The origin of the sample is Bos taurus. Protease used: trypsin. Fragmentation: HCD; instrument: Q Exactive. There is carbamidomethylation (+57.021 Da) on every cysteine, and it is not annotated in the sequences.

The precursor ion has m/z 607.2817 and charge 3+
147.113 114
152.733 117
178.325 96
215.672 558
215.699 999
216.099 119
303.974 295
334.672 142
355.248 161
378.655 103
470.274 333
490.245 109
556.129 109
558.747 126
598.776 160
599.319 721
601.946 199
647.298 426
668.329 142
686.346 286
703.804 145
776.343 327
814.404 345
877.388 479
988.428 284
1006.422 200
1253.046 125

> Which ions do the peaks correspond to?
147.11 → y1 +K
647.30 → y5
776.34 → y6 +E
877.39 → y7 +T
1006.42 → y8 +E
355.25 → b3 +RVV
470.27 → b4 +D
599.32 → b5 +E
686.35 → b6 +S
814.40 → b7 +Q
988.43 → y8-H2O
558.75 → y9-H2O++
668.33 → b6-H2O
334.67 → b6-H2O++
216.10 → int(SQ)

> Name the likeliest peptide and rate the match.
* RVVDESQETENQEEK - near certain, 99%

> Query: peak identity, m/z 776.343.
For m/z 776.343, the assignment is y6: the last 6 residues (ENQEEK), charge 1+.

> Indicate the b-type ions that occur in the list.
b3, b4, b5, b6 and b7.

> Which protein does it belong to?
WD repeat and HMG-box DNA-binding protein 1 (WDHD1, E1B7F5), residues 1084 to 1098.